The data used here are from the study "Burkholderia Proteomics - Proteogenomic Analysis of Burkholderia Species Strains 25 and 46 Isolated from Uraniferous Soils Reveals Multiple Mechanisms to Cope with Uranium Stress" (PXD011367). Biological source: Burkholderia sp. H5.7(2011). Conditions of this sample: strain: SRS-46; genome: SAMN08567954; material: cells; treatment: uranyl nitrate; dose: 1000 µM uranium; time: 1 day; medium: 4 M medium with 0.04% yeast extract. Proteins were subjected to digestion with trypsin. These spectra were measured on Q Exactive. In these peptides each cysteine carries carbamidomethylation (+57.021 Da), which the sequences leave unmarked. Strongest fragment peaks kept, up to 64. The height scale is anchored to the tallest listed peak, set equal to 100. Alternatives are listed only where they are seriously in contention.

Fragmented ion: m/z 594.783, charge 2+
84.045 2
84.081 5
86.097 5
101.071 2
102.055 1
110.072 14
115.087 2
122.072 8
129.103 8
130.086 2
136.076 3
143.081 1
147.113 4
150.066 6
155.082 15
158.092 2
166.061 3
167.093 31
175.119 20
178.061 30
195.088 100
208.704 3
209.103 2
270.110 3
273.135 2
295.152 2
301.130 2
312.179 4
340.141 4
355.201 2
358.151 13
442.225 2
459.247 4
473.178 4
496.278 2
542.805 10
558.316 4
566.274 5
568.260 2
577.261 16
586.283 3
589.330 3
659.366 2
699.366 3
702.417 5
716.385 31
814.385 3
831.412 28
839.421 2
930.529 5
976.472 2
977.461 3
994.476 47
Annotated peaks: [(175.119, "y1 +R"), (312.179, "y2 +H"), (459.247, "y3 +F"), (558.316, "y4 +V"), (659.366, "y5 +T"), (716.385, "y6 +G"), (831.412, "y7 +D"), (994.476, "y8 +Y"), (566.274, "y9++ +H"), (195.088, "b2 +GH"), (358.151, "b3 +Y"), (473.178, "b4 +D"), (158.092, "y1-NH3"), (295.152, "y2-NH3"), (442.225, "y3-NH3"), (814.385, "y7-NH3"), (976.472, "y8-H2O"), (340.141, "b3-H2O"), (167.093, "a2"), (273.135, "HY-CO internal"), (301.130, "HY internal"), (110.072, "immonium H"), (136.076, "immonium Y")]
Call: GHYDGTVFHR (almost certain)
PTMs: none | Calculated mass: 1187.5472 Da | Cleavages seen: 9 of 9 | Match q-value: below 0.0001